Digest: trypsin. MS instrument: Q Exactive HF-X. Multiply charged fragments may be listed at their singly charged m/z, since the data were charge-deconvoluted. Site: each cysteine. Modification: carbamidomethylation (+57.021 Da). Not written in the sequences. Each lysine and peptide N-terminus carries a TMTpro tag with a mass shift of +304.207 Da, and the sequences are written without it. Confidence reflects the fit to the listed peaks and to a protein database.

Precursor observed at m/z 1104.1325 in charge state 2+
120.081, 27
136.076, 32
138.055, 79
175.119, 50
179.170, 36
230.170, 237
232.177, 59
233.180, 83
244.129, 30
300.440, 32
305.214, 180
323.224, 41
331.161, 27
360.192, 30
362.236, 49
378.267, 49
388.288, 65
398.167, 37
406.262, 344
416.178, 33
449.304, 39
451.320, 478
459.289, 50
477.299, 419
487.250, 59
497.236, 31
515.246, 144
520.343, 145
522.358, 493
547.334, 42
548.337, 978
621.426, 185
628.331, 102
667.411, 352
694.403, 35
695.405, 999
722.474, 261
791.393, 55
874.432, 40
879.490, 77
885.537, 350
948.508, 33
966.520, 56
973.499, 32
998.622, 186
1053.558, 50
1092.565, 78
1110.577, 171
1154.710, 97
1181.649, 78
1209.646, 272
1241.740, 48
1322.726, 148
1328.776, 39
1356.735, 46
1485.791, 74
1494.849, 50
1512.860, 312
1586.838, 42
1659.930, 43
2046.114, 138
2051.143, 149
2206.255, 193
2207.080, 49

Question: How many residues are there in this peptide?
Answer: 16 amino acid residues.

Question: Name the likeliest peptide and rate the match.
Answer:
1. TAAFPSSSGVIYTVAK	very high, 99%

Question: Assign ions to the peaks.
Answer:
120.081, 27 [F immonium]
136.076, 32 [Y immonium]
138.055, 79 [unassigned]
175.119, 50 [unassigned]
179.170, 36 [unassigned]
230.170, 237 [unassigned]
232.177, 59 [unassigned]
233.180, 83 [unassigned]
244.129, 30 [internal SGV]
300.440, 32 [unassigned]
305.214, 180 [whole tag]
323.224, 41 [unassigned]
331.161, 27 [internal SSGV]
360.192, 30 [unassigned]
362.236, 49 [unassigned]
378.267, 49 [a_1]
388.288, 65 [unassigned]
398.167, 37 [unassigned]
406.262, 344 [b_1]
416.178, 33 [internal PSSSG]
449.304, 39 [a_2]
451.320, 478 [y_1]
459.289, 50 [b_2-H2O]
477.299, 419 [b_2]
487.250, 59 [unassigned]
497.236, 31 [unassigned]
515.246, 144 [internal PSSSGV]
520.343, 145 [a_3]
522.358, 493 [y_2]
547.334, 42 [unassigned]
548.337, 978 [b_3]
621.426, 185 [y_3]
628.331, 102 [unassigned]
667.411, 352 [a_4]
694.403, 35 [unassigned]
695.405, 999 [b_4]
722.474, 261 [y_4]
791.393, 55 [unassigned]
874.432, 40 [unassigned]
879.490, 77 [b_6]
885.537, 350 [y_5]
948.508, 33 [b_7-H2O]
966.520, 56 [b_7]
973.499, 32 [unassigned]
998.622, 186 [y_6]
1053.558, 50 [b_8]
1092.565, 78 [b_9-H2O]
1110.577, 171 [b_9]
1154.710, 97 [y_8]
1181.649, 78 [a_10]
1209.646, 272 [b_10]
1241.740, 48 [y_9]
1322.726, 148 [b_11]
1328.776, 39 [y_10]
1356.735, 46 [unassigned]
1485.791, 74 [b_12]
1494.849, 50 [y_12-H2O]
1512.860, 312 [y_12]
1586.838, 42 [b_13]
1659.930, 43 [y_13]
2046.114, 138 [unassigned]
2051.143, 149 [unassigned]
2206.255, 193 [unassigned]
2207.080, 49 [unassigned]

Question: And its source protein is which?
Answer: Nesprin-1 (SYNE1, Q8NF91), residues 8021 to 8036.

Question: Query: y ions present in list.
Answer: y1, y2, y3, y4, y5, y6, y8, y9, y10, y12 and y13.

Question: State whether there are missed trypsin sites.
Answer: Missed cleavages: none.